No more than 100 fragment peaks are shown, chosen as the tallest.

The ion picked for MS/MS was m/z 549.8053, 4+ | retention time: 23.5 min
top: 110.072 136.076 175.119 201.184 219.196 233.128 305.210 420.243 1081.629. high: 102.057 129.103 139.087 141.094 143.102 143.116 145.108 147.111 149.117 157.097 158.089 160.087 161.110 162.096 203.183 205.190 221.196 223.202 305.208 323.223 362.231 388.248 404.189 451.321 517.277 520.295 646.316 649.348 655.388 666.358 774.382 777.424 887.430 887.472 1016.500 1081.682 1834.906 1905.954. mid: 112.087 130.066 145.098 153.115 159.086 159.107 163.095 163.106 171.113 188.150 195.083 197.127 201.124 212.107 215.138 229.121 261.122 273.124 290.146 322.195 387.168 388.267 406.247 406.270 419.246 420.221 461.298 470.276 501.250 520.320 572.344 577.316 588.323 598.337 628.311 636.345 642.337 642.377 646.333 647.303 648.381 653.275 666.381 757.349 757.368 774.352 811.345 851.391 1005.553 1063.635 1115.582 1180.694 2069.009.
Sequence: [+304.2054]-TNEK[+304.2054]VELQELNDR
Confidence: firm, 99%
Modified residues: an iTRAQ 8-plex tag on the N-terminus and an iTRAQ 8-plex tag on K4 | Formula: C79[13C]14H158N26[15N]2O32 | Theoretical neutral mass: 2195.2007 Da | Backbone bonds with an ion: 11 of 12 | Neutral mass: 2195.192 Da | Residues the ladder does not order: T1-N2
Peak assignments:
* 175.119 = y1
* 290.146 = y2
* 404.189 = y3
* 517.277 = y4
* 646.316 = y5
* 774.382 = y6
* 887.472 = y7
* 1016.500 = y8
* 1115.582 = y9
* 520.295 = b2
* 649.348 = b3
* 1081.629 = b4
* 1180.694 = b5
* 655.388 = b6^2
* 273.124 = y2-NH3
* 387.168 = y3-NH3
* 628.311 = y5-H2O
* 757.349 = y6-NH3
* 1063.635 = b4-H2O
* 112.087 = imm(R-NH3)

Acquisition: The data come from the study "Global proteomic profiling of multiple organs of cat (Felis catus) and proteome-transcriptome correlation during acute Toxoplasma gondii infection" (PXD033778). Species: Felis catus. Experimental condition: time: 7 days post-infection. The peptides come from proteins digested with trypsin. Data acquired on TripleTOF 5600.